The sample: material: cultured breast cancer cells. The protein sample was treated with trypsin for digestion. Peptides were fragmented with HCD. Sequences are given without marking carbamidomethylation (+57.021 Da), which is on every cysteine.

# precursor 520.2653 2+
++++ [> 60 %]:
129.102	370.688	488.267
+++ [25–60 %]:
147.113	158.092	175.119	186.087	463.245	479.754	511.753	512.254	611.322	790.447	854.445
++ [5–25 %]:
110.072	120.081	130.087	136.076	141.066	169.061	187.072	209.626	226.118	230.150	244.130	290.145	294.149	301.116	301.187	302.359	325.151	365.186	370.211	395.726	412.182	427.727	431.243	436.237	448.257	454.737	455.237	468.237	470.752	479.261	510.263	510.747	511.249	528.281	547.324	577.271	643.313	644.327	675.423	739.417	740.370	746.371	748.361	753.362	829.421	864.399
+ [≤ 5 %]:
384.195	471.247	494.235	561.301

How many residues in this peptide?
It contains 9 residues.

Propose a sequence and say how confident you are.
NADKVFAM[Oxidation]K [secure, 99%]

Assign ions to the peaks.
immonium F 120.081 | y1-H2O 129.102 | y1-NH3 130.087 | y1 147.113 | a2 158.092 | b2-NH3 169.061 | b2 186.087 | internal AD 187.072 | y2-CH4SO 230.150 | internal DK 244.130 | y2 294.149 | b3 301.116 | y3-CH4SO 301.187 | y3 365.186 | y6^2+ 370.211 | y7-CH4SO^2+ 395.726 | b4-NH3 412.182 | y7^2+ 427.727 | y8-CH4SO^2+ 431.243 | y4-CH4SO 448.257 | y8^2+ 463.245 | prec-CH4SO^2+ 488.267 | b5-H2O 510.263 | b5-NH3 511.249 | prec-NH3^2+ 511.753 | y4 512.254 | b5 528.281 | y5-CH4SO 547.324 | y5 611.322 | y6-CH4SO 675.423 | y6 739.417 | y7-CH4SO 790.447 | b8-CH4SO 829.421 | y7 854.445

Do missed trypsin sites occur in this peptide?
The count is 1, after K4.

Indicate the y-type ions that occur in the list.
y1, y2, y3, y4, y5, y6, y7 and y8.